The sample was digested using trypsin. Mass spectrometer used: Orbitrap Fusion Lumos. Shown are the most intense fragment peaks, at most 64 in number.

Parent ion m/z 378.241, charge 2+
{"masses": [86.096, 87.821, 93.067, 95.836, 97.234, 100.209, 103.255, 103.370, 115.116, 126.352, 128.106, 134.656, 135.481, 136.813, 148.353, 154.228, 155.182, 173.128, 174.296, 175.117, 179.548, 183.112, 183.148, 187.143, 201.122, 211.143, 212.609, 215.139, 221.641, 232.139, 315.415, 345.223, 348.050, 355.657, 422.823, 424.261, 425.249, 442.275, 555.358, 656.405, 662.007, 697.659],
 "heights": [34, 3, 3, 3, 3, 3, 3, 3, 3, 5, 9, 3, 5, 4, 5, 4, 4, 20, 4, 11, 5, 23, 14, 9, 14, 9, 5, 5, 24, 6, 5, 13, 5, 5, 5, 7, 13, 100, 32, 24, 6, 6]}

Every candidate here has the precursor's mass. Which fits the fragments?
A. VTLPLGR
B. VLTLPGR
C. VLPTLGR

Option A.

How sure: 0.99
Fragment annotation: 86.096 (immonium L/I) | 173.128 (a2) | 175.117 (y1) | 183.112 (b2-H2O) | 183.148 (LP-CO internal) | 187.143 (TL-CO internal) | 201.122 (b2) | 211.143 (LP internal) | 215.139 (TL internal) | 221.641 (y4^2) | 232.139 (y2) | 345.223 (y3) | 424.261 (y4-H2O) | 425.249 (y4-NH3) | 442.275 (y4) | 555.358 (y5) | 656.405 (y6)